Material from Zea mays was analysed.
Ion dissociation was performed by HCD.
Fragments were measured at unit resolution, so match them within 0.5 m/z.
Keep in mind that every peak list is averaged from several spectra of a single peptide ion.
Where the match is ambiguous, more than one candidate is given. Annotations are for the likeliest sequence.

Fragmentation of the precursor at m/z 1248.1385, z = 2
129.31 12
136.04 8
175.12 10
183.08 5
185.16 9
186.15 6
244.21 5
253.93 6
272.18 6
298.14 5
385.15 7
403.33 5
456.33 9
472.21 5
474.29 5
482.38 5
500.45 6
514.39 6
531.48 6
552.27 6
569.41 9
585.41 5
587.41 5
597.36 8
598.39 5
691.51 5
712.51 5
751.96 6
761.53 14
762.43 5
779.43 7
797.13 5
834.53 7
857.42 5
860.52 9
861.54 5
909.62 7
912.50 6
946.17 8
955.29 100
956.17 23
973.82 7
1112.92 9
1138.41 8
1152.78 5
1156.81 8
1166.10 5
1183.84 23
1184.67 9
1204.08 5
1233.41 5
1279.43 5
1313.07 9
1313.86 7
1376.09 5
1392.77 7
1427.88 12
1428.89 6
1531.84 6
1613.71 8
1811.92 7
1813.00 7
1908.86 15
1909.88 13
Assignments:
175.12,y1
185.16,b2
244.21,a3
272.18,b3
456.33,b5
569.41,b6-H2O
587.41,b6
761.53,y7
762.43,y7 iso1
860.52,y8
861.54,y8 iso1
946.17,y18-H2O++
955.29,y18++
973.82,y9
1112.92,y21++
1183.84,y11
1184.67,y11 iso1
1427.88,y13
1428.89,y13 iso1
1811.92,y17
1813.00,y17 iso1
1908.86,y18
1909.88,y18 iso1
Interpretation: IASPSMPPTSVDEPILVGSEEIAR 99%
Modifications: none
Elemental formula: C108H179N27O38S
Monoisotopic mass: 2494.2625 Da
Backbone bonds with an ion: 11 of 23
Stretches of unproven order: I1-A2, P4-S5, P8-V11, D12-E13, P14-I15, G18-A23